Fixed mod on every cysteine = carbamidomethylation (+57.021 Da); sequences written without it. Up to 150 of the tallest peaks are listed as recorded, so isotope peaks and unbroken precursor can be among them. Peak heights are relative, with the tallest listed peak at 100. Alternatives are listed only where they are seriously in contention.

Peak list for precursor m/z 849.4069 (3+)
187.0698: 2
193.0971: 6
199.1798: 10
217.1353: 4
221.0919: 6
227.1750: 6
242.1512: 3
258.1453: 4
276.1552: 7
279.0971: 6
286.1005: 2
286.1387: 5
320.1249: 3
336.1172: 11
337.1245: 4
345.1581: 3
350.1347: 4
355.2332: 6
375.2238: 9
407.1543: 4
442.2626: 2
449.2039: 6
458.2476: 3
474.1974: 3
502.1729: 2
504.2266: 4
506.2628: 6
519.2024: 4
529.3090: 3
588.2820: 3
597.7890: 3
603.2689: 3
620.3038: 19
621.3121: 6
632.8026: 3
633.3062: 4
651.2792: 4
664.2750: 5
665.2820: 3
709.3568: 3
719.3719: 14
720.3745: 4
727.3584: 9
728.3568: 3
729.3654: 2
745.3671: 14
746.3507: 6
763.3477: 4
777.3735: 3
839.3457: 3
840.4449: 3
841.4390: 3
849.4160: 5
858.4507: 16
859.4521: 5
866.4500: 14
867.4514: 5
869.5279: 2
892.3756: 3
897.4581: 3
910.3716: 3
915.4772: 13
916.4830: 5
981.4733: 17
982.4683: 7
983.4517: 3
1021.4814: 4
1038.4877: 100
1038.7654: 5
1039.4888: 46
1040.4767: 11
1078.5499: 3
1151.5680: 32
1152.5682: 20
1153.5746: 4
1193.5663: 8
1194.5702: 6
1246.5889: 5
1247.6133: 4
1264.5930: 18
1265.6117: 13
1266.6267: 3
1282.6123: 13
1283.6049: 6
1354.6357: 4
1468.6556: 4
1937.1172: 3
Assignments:
y2 +EK	276.1552
y3 +V	375.2238
y4 +M	506.2628
y5 +N	620.3038
y6 +V	719.3719
y7 +F	866.4500
y8 +D	981.4733
y9 +G	1038.4877
y10 +L	1151.5680
y11 +M	1282.6123
y13 +DA	1468.6556
b2 +IL	227.1750
b3 +Q	355.2332
b4 +S	442.2626
b7 +SSE	745.3671
b8 +I	858.4507
b9 +G	915.4772
b10 +Y	1078.5499
b11 +D	1193.5663
b12 +A	1264.5930
y2-H2O	258.1453
y5-NH3	603.2689
y9-NH3	1021.4814
y11-H2O++	632.8026
y11-NH3++	633.3062
b7-H2O	727.3584
b8-H2O	840.4449
b9-H2O	897.4581
b12-H2O	1246.5889
a2	199.1798
internal-DA	187.0698
internal-GY-CO	193.0971
internal-GY	221.0919
internal-LQ	242.1512
internal-YD	279.0971
internal-LGD	286.1387
internal-GDF	320.1249
internal-GYD	336.1172
internal-VNM	345.1581
internal-YDA	350.1347
internal-GYDA	407.1543
internal-IGYD	449.2039
internal-NMVE	474.1974
y5 iso1	621.3121
y6 iso1	720.3745
b7-H2O iso1	728.3568
b7-H2O iso2	729.3654
b8 iso1	859.4521
y7 iso1	867.4514
b9 iso1	916.4830
y8 iso1	982.4683
y9 iso1	1039.4888
y10 iso1	1152.5682
y10 iso2	1153.5746
b11 iso1	1194.5702
y11 iso1	1283.6049
Possible peptides:
  ILQSSSEIGYDAMLGDFVNMVEK: 99%
Chemical formula: C111H176N26O38S2
Precursor mass error: -3.6 ppm
Bonds covered: 18 of 22
Precursor neutral mass: 2545.199 Da

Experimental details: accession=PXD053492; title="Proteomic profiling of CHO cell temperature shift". The origin of the sample is Cricetulus griseus. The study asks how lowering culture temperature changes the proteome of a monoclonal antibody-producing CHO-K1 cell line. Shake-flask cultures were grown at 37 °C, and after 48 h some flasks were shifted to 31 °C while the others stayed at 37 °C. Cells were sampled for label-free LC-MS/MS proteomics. Conditions of this sample: strain: CHO-K1 (monoclonal antibody producing); material: cells; medium: SFM-II; treatment: temperature shift to 31 °C. Protease for the digest: trypsin. Recorded with HCD fragmentation (instrument: Orbitrap Eclipse).